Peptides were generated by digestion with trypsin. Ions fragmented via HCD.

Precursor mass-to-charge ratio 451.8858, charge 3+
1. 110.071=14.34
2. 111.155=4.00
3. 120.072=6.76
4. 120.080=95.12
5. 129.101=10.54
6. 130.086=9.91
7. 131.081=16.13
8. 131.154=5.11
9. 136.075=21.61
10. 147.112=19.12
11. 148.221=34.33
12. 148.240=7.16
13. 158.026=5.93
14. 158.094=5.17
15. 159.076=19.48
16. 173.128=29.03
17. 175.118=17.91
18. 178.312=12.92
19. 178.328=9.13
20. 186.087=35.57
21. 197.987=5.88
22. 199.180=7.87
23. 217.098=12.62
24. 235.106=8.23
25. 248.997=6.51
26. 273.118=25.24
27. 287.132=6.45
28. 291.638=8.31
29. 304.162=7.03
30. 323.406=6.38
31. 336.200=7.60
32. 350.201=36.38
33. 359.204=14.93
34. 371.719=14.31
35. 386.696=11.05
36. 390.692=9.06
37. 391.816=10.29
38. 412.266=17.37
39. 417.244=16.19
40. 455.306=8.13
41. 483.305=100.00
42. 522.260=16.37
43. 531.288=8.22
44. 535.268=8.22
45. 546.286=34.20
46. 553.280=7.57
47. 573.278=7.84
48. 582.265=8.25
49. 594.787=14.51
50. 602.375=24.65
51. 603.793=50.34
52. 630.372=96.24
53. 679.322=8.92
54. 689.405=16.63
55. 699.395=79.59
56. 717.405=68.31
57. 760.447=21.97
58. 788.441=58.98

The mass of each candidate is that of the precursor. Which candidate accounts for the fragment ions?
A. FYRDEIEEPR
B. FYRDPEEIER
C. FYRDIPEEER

Which one? B, FYRDPEEIER.

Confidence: 0.99
What each peak is: [(120.080, "immonium F"), (136.075, "immonium Y"), (158.094, "y1-NH3"), (175.118, "y1"), (287.132, "y2-NH3"), (291.638, "b4++"), (304.162, "y2"), (386.696, "y6++"), (417.244, "y3"), (522.260, "y8++"), (546.286, "y4"), (582.265, "b4"), (594.787, "y9-H2O++"), (603.793, "y9++"), (679.322, "b5")]